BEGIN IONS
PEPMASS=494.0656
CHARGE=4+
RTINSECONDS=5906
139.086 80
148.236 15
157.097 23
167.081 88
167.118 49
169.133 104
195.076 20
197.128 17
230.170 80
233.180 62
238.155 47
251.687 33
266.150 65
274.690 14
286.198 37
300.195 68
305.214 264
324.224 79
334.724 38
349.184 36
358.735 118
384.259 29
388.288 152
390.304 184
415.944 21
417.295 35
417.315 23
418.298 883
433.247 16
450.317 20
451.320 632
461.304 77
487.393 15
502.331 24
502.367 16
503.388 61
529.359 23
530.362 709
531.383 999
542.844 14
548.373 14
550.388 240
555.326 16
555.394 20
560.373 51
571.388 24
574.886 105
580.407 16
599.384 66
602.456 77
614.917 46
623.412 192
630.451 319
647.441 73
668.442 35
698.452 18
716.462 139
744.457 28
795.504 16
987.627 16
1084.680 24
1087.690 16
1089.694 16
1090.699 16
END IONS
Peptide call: (tmtpro)-ILVPK(tmtpro)S(ph)PVK(tmtpro) 0.99
PTMs: a TMTpro tag on the N-terminus, a TMTpro tag on K5, phosphorylation on S6 and a TMTpro tag on K9
Calculated monoisotopic mass: 1972.2308 Da
Cleavages seen: 7 of 8
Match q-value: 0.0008
Taxon: Homo sapiens
Observed mass: 1972.233 Da
Order not fixed by the main ion series: P4-K5
Peak labels: 531.383: b2+; 418.298: b1+; 530.362: int. PK(tmtpro); 451.320: y1+; 630.451: b3+; 305.214: whole tag; 550.388: y2+; 623.412: y6-H3PO4++; 390.304: a1+; 716.462: y4-H3PO4+; 358.735: y4-H3PO4++; 574.886: y5-H3PO4++; 169.133: int. VP-CO; 324.224: y3++; 602.456: a3+; 647.441: y3+; 503.388: a2+; 614.917: b6-H3PO4++; 197.128: int. VP; 502.367: int. PK(tmtpro)-CO; 580.407: b5++

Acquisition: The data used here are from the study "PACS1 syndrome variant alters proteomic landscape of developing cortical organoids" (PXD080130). Organism of origin: Homo sapiens. Conditions of this sample: material: cortical organoids. Protease used: trypsin. Fragmentation was carried out by HCD, with Orbitrap Fusion Lumos as the instrument.